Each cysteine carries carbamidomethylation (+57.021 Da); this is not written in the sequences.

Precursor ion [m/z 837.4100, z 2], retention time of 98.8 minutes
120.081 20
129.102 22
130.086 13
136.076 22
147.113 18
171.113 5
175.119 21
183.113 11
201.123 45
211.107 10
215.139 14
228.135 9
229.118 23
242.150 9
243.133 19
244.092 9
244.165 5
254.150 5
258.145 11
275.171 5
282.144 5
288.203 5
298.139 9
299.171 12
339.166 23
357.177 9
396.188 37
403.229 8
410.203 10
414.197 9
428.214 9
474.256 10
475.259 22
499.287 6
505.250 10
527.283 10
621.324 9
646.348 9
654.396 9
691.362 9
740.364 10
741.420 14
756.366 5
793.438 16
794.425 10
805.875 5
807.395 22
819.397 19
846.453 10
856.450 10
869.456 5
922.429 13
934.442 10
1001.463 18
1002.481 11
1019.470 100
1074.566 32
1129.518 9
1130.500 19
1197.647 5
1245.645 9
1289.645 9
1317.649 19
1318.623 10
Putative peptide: EVQGLQPN[Deamidated]GEEMTLK (prob. 0.90)
Mods: deamidation on N8; Formula: C70H116N18O27S; Mass error: +4.6 ppm; Explained intensity: 55%; Bond coverage: 9 of 14; Species: Homo sapiens; Order not shown by the fragments: E1-V2, G9-E10, E11-L14
Assigned peaks:
ion	m/z
y1-H2O	129.10
y1-NH3	130.09
y1	147.11
int GL	171.11
a2	201.12
b2-H2O	211.11
int TL	215.14
int VQ	228.14
b2	229.12
int LQ	242.15
int QGL	299.17
b3-H2O	339.17
b3	357.18
b4-H2O	396.19
b4	414.20
y4-NH3	475.26
a5	499.29
b5	527.28
y5	621.32
y7	807.40
y8	922.43
y9-H2O	1001.46
y9	1019.47
y10-H2O	1129.52
y10-NH3	1130.50
y12	1317.65

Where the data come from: Derived from Homo sapiens. The sample: run type: fraction series; strain: HEK293; material: cells; dose: 250 µg peptide; fraction: 01. These are HCD spectra.